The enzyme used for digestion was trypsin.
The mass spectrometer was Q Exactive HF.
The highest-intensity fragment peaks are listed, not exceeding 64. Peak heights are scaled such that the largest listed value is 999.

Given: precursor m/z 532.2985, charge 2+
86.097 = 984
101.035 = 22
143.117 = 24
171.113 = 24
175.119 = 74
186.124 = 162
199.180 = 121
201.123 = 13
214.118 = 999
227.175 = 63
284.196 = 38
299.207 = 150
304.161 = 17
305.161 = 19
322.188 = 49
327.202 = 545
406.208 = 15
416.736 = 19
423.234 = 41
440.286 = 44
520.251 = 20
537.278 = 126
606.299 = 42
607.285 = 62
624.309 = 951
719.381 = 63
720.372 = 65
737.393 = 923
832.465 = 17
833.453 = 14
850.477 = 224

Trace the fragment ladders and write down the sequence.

The neutral mass calculated from the precursor m/z 532.2985 and charge 2+ is 1062.582 Da.

y ladder (C-terminus first), start = water + proton (19.018):
y1 175.119: +156.101 = R
y2 322.188: +147.069 = F
y3 423.234: +101.046 = T
y4 537.278: +114.044 = N
y5 624.309: +87.031 = S
y6 737.393: +113.084 = L/I
y7 850.477: +113.084 = L/I
From the last y ion to the whole peptide (MH+): 213.11 = a gap that may be G + R, or N + V (this step gives no order)

With a proton (1.007) as the starting point, the b ladder from the N-terminus reads:
b1 101.035: +100.028 = G with the terminal +43.01
b2 214.118: +113.083 = L/I
b3 327.202: +113.084 = L/I
b4 440.286: +113.084 = L/I

matched_peptide = [Carbamyl]-GLLLSNTFR; calculated_mass = 1062.582 Da. The masses do not tell L from I, so that choice is not read from the ladders.

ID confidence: fairly high
Marked peaks:
86.10 → Imm-L/I
101.04 → b_1+
175.12 → y_1+
186.12 → a_2+
199.18 → int LL-CO
201.12 → int LS
214.12 → b_2+
227.18 → int LL
299.21 → a_3+
305.16 → y_2-NH3+
322.19 → y_2+
327.20 → b_3+
406.21 → y_3-NH3+
416.74 → y_7-H2O++
423.23 → y_3+
440.29 → b_4+
520.25 → y_4-NH3+
537.28 → y_4+
606.30 → y_5-H2O+
607.29 → y_5-NH3+
624.31 → y_5+
719.38 → y_6-H2O+
720.37 → y_6-NH3+
737.39 → y_6+
832.47 → y_7-H2O+
833.45 → y_7-NH3+
850.48 → y_7+